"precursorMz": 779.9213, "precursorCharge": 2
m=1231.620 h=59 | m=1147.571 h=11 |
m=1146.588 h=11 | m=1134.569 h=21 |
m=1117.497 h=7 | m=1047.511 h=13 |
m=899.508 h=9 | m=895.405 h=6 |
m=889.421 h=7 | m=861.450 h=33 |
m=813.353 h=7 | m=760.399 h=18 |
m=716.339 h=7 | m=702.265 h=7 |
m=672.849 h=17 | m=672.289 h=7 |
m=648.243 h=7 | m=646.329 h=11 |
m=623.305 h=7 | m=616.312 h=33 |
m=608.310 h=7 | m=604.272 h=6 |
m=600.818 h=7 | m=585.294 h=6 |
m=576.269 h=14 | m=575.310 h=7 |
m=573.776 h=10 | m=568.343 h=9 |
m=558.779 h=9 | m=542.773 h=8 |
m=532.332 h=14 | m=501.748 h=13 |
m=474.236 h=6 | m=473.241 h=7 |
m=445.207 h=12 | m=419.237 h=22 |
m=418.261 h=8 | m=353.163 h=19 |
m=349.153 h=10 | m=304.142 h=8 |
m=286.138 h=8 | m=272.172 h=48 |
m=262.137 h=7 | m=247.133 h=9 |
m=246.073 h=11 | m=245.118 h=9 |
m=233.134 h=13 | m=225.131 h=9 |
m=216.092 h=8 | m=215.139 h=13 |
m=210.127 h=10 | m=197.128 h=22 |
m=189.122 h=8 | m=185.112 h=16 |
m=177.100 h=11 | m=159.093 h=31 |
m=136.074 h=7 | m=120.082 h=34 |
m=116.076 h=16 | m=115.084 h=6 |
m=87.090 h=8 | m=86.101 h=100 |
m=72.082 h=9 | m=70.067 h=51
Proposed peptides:
1) LTLPSWTNNIFPR	99%
Modified residues: none
Chemical formula: C73H111N19O19
Calculated mass: 1557.8304 Da
Matched intensity: 45%
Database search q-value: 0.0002
Measured neutral mass: 1557.828 Da
Residues the ladder does not order: L1-T2, P12-R13
Marked peaks:
imm(P) 70.067
imm(F) 120.082
imm(W) 159.093
b2-H2O 197.128
b2 215.139
y2 272.172
y3 419.237
y4 532.332
y9-H2O 2+ 558.779
y10 2+ 616.312
y11 2+ 672.849
y6 760.399
y7 861.450
y8 1047.511
y9 1134.569
y10 1231.620

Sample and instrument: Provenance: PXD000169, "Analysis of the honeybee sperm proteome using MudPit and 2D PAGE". Species of origin: Apis mellifera. Conditions of this sample: material: sperm; time: adult male, 2-3 weeks after emergence; method: MudPIT, strong cation exchange then C18, Agilent QTOF. Cleaved with trypsin.